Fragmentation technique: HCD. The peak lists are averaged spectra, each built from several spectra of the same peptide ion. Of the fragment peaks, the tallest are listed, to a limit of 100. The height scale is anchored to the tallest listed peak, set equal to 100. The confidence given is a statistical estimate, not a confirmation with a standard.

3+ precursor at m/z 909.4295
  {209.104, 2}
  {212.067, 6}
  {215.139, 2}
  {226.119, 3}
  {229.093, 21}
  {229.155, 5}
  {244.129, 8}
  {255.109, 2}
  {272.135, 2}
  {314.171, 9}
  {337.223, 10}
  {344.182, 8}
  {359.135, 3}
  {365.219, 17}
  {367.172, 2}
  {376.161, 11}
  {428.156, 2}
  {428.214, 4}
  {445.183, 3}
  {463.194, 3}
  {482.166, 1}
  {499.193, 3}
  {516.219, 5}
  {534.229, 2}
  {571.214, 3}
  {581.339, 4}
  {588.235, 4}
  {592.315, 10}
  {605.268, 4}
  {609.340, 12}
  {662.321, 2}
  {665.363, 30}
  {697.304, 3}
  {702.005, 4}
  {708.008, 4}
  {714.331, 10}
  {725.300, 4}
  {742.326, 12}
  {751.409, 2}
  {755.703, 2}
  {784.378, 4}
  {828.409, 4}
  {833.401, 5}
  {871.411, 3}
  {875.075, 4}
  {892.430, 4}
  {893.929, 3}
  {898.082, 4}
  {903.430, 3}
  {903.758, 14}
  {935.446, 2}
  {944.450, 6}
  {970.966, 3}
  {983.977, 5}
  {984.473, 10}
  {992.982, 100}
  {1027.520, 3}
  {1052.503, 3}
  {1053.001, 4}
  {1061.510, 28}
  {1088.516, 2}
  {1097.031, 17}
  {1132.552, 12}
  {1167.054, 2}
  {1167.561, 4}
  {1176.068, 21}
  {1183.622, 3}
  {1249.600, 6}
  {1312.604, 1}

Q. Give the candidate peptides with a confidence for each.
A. NNFSAAHPTMGSVNDREFTTFLNR
Confidence in the match: confident, 99%

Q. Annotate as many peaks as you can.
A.
* 209.104 = internal AH
* 212.067 = b_2-NH3
* 226.119 = internal GSV-H2O
* 229.093 = b_2
* 244.129 = internal GSV
* 272.135 = y_2-NH3
* 359.135 = b_3-NH3
* 367.172 = internal SAAH
* 376.161 = b_3
* 445.183 = b_4-H2O
* 463.194 = b_4
* 516.219 = b_5-H2O
* 534.229 = b_5
* 588.235 = b_6-NH3
* 592.315 = y_9²⁺
* 605.268 = b_6
* 714.331 = a_7
* 725.300 = b_7-NH3
* 742.326 = b_7
* 751.409 = y_6
* 784.378 = y_21³⁺
* 828.409 = y_14²⁺
* 833.401 = y_22³⁺
* 871.411 = y_23³⁺
* 893.929 = y_15²⁺
* 903.430 = parent-H2O³⁺
* 903.758 = parent-NH3³⁺
* 935.446 = y_16-H2O²⁺
* 944.450 = y_16²⁺
* 983.977 = y_17-H2O²⁺
* 984.473 = y_17-NH3²⁺
* 992.982 = y_17²⁺
* 1027.520 = y_8
* 1052.503 = y_18-H2O²⁺
* 1053.001 = y_18-NH3²⁺
* 1061.510 = y_18²⁺
* 1088.516 = y_19-NH3²⁺
* 1097.031 = y_19²⁺
* 1132.552 = y_20²⁺
* 1167.054 = y_21-H2O²⁺
* 1167.561 = y_21-NH3²⁺
* 1176.068 = y_21²⁺
* 1183.622 = y_9
* 1249.600 = y_22²⁺